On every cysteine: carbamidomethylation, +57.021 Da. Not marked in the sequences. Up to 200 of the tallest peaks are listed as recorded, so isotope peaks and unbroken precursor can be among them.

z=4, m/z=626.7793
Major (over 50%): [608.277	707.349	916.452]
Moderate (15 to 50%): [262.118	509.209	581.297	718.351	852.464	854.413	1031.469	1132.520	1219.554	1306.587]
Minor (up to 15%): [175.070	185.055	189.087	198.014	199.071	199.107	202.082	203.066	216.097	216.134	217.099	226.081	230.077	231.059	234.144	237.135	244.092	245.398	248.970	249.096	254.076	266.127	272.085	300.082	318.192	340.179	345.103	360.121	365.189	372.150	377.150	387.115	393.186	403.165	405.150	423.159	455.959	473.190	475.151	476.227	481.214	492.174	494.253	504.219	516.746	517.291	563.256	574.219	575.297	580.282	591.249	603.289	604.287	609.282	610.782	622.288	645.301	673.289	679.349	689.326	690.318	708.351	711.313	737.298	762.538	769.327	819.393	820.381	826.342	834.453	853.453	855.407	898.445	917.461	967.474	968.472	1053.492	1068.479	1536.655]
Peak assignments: 234.144 (y2), 581.297 (y5), 718.351 (y6), 819.393 (y7), 916.452 (y8), 1031.469 (y9), 1132.520 (y10), 1219.554 (y11), 1306.587 (y12), 711.313 (y13^2), 1536.655 (y14), 244.092 (b2), 372.150 (b3), 509.209 (b4), 608.277 (b5), 707.349 (b6), 854.413 (b7), 216.134 (y2-H2O), 898.445 (y8-H2O), 226.081 (b2-H2O), 492.174 (b4-NH3), 591.249 (b5-NH3), 689.326 (b6-H2O), 690.318 (b6-NH3), 216.097 (a2), 481.214 (a4), 580.282 (a5), 679.349 (a6), 610.782 (precursor-CH4SO^4), 175.070 (SS internal), 185.055 (DS-H2O internal), 189.087 (ST internal), 199.107 (PT internal), 202.082 (ND-CO internal), 203.066 (DS internal), 230.077 (ND internal), 231.059 (DD internal), 237.135 (HV internal), 262.118 (FN internal), 345.103 (NDD internal), 365.189 (QHV internal), 217.099 (a2 M+1), 609.282 (b5 M+1), 708.351 (b6 M+1), 917.461 (y8 M+1)
Sequences that fit:
1. NEQHVVFNDDSSTDPTHSM(ox)LSK [0.99]
Formula: C103H158N30O41S | Mass error: -1.6 ppm | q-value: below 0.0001 | Protein's organism: Sordaria macrospora

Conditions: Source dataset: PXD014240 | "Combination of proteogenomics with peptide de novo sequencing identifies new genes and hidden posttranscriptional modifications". Organism of origin: Sordaria macrospora. Sample conditions: strain: R19027 (wild type); genotype: wild type; genome: PRJNA391581; material: mycelium; time: 7 days; medium: BMM liquid medium; method: trypsin digestion, pH 8. The digesting enzyme was trypsin.